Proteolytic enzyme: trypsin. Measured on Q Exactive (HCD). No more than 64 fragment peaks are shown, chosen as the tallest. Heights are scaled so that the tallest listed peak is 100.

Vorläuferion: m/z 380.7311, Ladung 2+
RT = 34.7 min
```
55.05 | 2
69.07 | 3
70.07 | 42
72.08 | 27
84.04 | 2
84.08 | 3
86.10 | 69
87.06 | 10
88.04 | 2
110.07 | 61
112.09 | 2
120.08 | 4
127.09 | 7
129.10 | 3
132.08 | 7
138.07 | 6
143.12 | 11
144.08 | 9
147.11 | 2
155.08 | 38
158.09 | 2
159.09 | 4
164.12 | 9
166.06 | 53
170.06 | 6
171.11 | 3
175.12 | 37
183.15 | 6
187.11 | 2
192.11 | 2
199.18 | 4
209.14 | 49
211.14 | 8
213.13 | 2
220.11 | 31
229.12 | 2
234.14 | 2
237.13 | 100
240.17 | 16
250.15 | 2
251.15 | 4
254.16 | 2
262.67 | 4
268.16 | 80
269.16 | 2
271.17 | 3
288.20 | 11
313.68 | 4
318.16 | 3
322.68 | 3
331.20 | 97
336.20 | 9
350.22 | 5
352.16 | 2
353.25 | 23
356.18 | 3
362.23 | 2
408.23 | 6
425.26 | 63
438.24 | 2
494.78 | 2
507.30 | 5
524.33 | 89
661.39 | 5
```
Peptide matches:
1) VHVHVLG [0.40]
Neutral mass: 759.448 Da
Identified fragments:
- b2, 237.13
- y6²⁺, 331.20
- y5, 524.33
- immonium L/I, 86.10
- y4, 425.26
- immonium H, 110.07
- a2, 209.14
- immonium V, 72.08
- y3, 288.20
- b3, 336.20
- y6, 661.39
- y5²⁺, 262.67
- y4²⁺, 213.13